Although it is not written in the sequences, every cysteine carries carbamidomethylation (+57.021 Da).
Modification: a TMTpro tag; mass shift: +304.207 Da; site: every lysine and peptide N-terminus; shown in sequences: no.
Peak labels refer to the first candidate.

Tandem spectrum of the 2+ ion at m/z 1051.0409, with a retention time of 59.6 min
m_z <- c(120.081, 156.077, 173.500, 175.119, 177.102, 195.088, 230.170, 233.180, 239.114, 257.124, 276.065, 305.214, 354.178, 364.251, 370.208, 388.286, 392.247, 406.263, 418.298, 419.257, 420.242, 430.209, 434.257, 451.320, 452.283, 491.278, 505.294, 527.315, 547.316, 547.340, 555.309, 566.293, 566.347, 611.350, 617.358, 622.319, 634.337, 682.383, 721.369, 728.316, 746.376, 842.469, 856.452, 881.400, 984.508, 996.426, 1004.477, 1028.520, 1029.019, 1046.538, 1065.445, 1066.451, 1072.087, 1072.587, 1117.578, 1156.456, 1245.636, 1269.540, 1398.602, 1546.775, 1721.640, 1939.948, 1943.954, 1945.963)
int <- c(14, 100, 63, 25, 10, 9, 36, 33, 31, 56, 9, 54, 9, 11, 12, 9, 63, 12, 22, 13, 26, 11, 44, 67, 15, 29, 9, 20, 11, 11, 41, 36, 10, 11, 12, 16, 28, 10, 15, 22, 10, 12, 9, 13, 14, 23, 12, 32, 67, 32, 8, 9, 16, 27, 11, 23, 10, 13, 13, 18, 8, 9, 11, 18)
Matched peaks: 120.081 (F immonium), 175.119 (y1), 305.214 (cleaved tag), 364.251 (a1), 392.247 (b1), 527.315 (a2), 555.309 (b2), 856.452 (b5), 984.508 (b6), 1046.538 (y9), 1117.578 (y10), 1245.636 (y11), 1546.775 (y14)
Candidate sequences:
  SYPGFQAPQGLQYQGR | 90%
PTMs: only the fixed ones | Share of listed intensity explained: 22% | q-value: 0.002 | Protein's organism: Rattus norvegicus | Order not fixed by the main ion series: P3-F5, P8-G15

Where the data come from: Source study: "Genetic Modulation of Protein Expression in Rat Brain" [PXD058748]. Taxon: Rattus norvegicus. Enzyme: trypsin. Setup: Orbitrap Fusion, HCD.